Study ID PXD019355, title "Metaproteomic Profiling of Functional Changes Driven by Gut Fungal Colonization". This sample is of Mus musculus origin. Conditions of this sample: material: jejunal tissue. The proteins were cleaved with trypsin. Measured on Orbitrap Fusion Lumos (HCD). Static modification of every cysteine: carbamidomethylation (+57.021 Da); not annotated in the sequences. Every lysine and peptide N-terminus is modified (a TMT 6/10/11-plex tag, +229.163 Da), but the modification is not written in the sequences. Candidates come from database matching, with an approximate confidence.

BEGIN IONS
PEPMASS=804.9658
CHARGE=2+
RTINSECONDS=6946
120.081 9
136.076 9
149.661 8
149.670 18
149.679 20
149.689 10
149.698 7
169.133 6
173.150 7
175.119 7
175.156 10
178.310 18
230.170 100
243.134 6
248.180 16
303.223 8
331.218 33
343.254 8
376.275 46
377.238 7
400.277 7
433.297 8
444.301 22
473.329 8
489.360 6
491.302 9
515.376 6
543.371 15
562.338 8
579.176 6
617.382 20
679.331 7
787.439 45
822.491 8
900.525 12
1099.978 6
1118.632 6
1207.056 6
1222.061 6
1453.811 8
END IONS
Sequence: TLVEDLFADK
Est. probability: 0.99
Mods: only the fixed ones
Calculated monoisotopic mass: 1607.9176 Da
Mass error: -0.4 ppm
Matched intensity: 57%
Organism: Mus musculus
Order not shown by the fragments: E4-D5
Peak identities:
ion	m/z
immonium F	120.08
whole tag	230.17
a(1)	303.22
b(1)	331.22
y(1)	376.28
b(2)	444.30
y(2)	491.30
a(3)	515.38
b(3)	543.37
y(3)	562.34
b(5)	787.44
y(5)	822.49
b(6)	900.53
b(8)	1118.63